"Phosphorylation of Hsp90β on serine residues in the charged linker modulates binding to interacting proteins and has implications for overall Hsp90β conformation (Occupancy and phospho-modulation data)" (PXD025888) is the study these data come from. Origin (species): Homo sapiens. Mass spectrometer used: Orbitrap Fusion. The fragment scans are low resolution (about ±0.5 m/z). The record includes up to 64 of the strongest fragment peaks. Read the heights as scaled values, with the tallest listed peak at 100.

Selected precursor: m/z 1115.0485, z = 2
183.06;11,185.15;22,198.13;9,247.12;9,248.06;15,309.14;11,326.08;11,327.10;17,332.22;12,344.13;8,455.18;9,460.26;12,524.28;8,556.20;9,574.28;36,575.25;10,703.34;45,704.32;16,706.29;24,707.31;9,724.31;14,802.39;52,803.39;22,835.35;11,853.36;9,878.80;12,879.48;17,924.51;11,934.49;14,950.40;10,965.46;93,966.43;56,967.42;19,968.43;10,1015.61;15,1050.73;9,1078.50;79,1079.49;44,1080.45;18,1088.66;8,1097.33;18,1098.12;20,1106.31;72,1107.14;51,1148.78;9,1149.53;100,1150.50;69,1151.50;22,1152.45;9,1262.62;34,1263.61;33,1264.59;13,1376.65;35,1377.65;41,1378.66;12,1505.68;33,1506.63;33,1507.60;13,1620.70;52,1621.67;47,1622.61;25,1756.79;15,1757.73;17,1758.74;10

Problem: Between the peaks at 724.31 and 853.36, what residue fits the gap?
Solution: Delta = 129.05; match: glutamate (E) (residue mass 129.04).

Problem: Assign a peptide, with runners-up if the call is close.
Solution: EAGSQK[+8.0142]DENLALYVENQFR[+10.0083]
Conf.: confident, 99%
Other possibilities: none

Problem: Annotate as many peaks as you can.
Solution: y9 = 1149.53, y7 = 965.46, y8 = 1078.50, parent-H2O++ = 1106.31, y9 iso1 = 1150.50, y7 iso1 = 966.43, y6 = 802.39, y13 = 1620.70, y13 iso1 = 1621.67, y5 = 703.34, y8 iso1 = 1079.49, y4 = 574.28, y11 = 1376.65, y10 = 1262.62, y12 iso1 = 1506.63, y10 iso1 = 1263.61, y12 = 1505.68, b7-H2O = 706.29, y6 iso1 = 803.39, y1 = 185.15, b9 = 967.42, b4-H2O = 327.10, y14 iso1 = 1757.73, y5 iso1 = 704.32, y14 = 1756.79, b7 = 724.31, b12 = 1264.59, y3 = 460.26, y2 = 332.22, b8-H2O = 835.35, b2-H2O = 183.06, b9-NH3 = 950.40, y4 iso1 = 575.25, b9 iso1 = 968.43, b5-H2O = 455.18, y4-H2O = 556.20, b8 = 853.36, y18++ = 1050.73